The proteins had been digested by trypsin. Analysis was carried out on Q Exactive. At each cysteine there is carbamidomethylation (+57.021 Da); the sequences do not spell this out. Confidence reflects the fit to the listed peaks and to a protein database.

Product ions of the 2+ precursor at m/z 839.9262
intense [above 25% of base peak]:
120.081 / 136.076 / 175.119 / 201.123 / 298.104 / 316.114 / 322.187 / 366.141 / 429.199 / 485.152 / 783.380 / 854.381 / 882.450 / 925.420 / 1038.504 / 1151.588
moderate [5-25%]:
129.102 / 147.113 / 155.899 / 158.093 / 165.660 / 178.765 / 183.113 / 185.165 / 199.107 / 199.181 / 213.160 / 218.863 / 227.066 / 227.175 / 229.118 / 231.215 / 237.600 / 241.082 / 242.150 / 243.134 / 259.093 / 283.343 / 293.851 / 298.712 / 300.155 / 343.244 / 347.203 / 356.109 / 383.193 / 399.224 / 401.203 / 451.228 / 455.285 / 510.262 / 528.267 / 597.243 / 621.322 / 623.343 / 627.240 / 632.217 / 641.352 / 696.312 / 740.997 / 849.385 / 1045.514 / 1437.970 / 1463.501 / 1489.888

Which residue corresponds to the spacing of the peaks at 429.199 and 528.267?
The peaks are 99.068 apart, matching valine (V) with residue mass 99.068.

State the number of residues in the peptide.
It contains 15 residues.

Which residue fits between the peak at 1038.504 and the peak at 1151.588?
The two peaks differ by 113.084; this matches leucine or isoleucine (L/I), residue mass 113.084.

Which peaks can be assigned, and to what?
175.119 y_1 | 322.187 y_2 | 597.243 y_4 | 696.312 y_5 | 854.381 y_7 | 925.420 y_8 | 1038.504 y_9 | 1151.588 y_10 | 316.114 b_3 | 429.199 b_4 | 528.267 b_5 | 641.352 b_6 | 158.093 y_1-NH3 | 298.104 b_3-H2O | 510.262 b_5-H2O | 623.343 b_6-H2O | 401.203 a_4 | 183.113 internal TV-H2O | 185.165 internal LV-CO | 199.181 internal LL-CO | 201.123 internal TV | 213.160 internal LV | 227.175 internal LL | 229.118 internal DL | 242.150 internal LAG | 300.155 internal ADL | 399.224 internal ADLV | 120.081 imm F

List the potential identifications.
EADLVLLAGTVCDFR
Certainty: confident, 99%

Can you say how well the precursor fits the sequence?
The calculated value is m/z 839.9271, and the resulting error is -1.0 ppm.

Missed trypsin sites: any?
No missed sites.

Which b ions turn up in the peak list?
b3, b4, b5 and b6.

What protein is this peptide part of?
2-hydroxyacyl-CoA lyase 2 (A0A8C4EM05), residues 343 to 357; it is shared, with other genes numbering 4.